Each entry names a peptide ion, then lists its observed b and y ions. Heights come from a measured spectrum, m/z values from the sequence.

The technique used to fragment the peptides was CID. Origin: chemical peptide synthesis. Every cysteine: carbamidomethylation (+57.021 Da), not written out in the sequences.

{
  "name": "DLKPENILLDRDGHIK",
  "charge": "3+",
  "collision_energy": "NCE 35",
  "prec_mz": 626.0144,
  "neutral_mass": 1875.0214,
  "data": [[199.132, 1, "y3++"], [229.118, 1, "b2"], [260.197, 1, "y2"], [285.156, 1, "y5++"], [292.158, 1, "b5++"], [349.179, 1, "b6++"], [357.213, 1, "b3"], [363.206, 4, "y6++"], [397.256, 1, "y3"], [405.721, 1, "b7++"], [420.720, 1, "y7++"], [454.266, 5, "b4"], [454.277, 5, "y4"], [462.263, 1, "b8++"], [477.262, 1, "y8++"], [569.304, 2, "y5"], [576.319, 1, "b10++"], [583.309, 1, "b5"], [590.346, 2, "y10++"], [647.367, 2, "y11++"], [654.370, 1, "b11++"], [697.352, 1, "b6"], [711.883, 6, "b12++"], [711.889, 6, "y12++"], [725.405, 1, "y6"], [760.415, 100, "y13++"], [808.923, 5, "b14++"], [810.436, 2, "b7"], [824.462, 6, "y14++"], [840.432, 1, "y7"], [865.465, 10, "b15++"], [923.520, 1, "b8"], [953.516, 2, "y8"], [1036.604, 1, "b9"], [1066.600, 3, "y9"], [1151.631, 1, "b10"], [1293.727, 1, "y11"], [1422.759, 1, "b12"], [1422.770, 1, "y12"]]
}

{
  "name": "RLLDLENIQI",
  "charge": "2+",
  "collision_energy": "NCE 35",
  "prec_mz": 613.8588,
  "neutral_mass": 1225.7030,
  "data": [[260.160, 20, "y2"], [270.192, 1, "b2"], [370.719, 1, "b6++"], [373.245, 4, "y3"], [383.277, 6, "b3"], [427.740, 10, "b7++"], [484.282, 59, "b8++"], [487.287, 5, "y4"], [498.303, 13, "b4"], [548.311, 100, "b9++"], [729.414, 2, "y6"], [740.430, 15, "b6"], [844.441, 2, "y7"], [854.473, 33, "b7"], [957.525, 1, "y8"], [967.557, 66, "b8"], [1095.616, 7, "b9"]]
}

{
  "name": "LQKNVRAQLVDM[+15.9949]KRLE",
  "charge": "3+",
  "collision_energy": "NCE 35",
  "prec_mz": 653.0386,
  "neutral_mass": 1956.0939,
  "data": [[209.126, 1, "y3++"], [242.150, 6, "b2"], [261.145, 1, "y2"], [273.174, 1, "y4++"], [292.182, 1, "b5++"], [346.692, 6, "y5++"], [370.232, 1, "b6++"], [370.245, 1, "b3"], [404.205, 1, "y6++"], [405.751, 1, "b7++"], [417.246, 3, "y3"], [453.739, 2, "y7++"], [469.780, 2, "b8++"], [484.288, 2, "b4"], [510.281, 2, "y8++"], [526.322, 4, "b9++"], [545.341, 5, "y4"], [575.856, 4, "b10++"], [583.356, 2, "b5"], [609.829, 25, "y10++"], [633.370, 8, "b11++"], [687.880, 3, "y11++"], [692.376, 8, "y5"], [706.888, 1, "b12++"], [737.414, 4, "y12++"], [739.457, 1, "b6"], [770.935, 1, "b13++"], [794.435, 22, "y13++"], [807.403, 9, "y6"], [810.494, 3, "b7"], [848.986, 1, "b14++"], [858.483, 100, "y14++"], [905.528, 2, "b15++"], [906.471, 5, "y7"], [922.512, 3, "y15++"], [938.553, 1, "b8"], [1019.555, 2, "y8"], [1051.637, 1, "b9"], [1147.614, 1, "y9"], [1150.705, 1, "b10"], [1218.651, 1, "y10"], [1265.732, 3, "b11"]]
}